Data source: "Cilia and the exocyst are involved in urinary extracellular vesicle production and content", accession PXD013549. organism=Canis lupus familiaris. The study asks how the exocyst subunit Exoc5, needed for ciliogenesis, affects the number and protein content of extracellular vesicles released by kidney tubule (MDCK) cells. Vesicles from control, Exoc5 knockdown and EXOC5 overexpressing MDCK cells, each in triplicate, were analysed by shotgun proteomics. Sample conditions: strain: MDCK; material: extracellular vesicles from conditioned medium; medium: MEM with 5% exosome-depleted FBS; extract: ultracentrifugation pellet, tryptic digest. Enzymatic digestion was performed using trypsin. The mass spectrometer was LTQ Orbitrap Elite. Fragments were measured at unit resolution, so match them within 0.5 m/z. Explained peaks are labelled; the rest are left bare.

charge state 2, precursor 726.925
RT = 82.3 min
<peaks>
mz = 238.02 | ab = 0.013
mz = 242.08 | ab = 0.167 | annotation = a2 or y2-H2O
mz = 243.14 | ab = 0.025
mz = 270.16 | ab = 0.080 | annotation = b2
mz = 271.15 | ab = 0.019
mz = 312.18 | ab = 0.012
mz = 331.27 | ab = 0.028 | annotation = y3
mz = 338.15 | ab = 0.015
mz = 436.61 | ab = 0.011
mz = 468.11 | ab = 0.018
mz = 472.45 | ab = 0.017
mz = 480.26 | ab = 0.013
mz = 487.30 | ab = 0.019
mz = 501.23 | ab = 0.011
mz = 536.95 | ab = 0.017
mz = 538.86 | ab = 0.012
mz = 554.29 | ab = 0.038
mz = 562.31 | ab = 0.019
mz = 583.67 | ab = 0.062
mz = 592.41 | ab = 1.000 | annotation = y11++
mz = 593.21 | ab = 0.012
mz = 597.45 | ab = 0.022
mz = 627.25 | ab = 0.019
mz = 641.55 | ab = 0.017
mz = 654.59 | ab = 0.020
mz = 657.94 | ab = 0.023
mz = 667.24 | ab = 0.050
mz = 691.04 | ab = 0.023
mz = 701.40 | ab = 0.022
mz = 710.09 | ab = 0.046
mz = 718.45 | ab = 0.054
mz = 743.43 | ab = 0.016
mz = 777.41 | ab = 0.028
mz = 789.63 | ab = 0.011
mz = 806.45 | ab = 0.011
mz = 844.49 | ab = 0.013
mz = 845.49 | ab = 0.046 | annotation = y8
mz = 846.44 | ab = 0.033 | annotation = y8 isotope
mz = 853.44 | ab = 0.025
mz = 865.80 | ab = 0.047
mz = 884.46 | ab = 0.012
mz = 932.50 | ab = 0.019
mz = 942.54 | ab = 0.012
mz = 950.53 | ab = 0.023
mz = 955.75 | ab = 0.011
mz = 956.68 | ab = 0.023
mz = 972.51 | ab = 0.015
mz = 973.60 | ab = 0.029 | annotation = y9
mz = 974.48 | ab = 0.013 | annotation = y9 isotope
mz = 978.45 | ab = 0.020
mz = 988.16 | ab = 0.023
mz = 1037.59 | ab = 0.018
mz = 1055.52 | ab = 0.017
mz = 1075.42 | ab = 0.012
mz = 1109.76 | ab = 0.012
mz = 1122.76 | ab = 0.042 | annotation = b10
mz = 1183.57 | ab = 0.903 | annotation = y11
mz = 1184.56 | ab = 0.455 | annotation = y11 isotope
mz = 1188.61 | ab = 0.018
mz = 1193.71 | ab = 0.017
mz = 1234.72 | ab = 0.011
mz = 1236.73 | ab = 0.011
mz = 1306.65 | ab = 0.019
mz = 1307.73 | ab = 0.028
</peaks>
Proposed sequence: (cam)-LVPIQDTQAVAIK
Assignment confidence: fairly confident
Mods: carbamidomethylation on the N-terminus
Elemental formula: C65H113N17O20
Calculated monoisotopic mass: 1451.8348 Da
Explained intensity: 72%
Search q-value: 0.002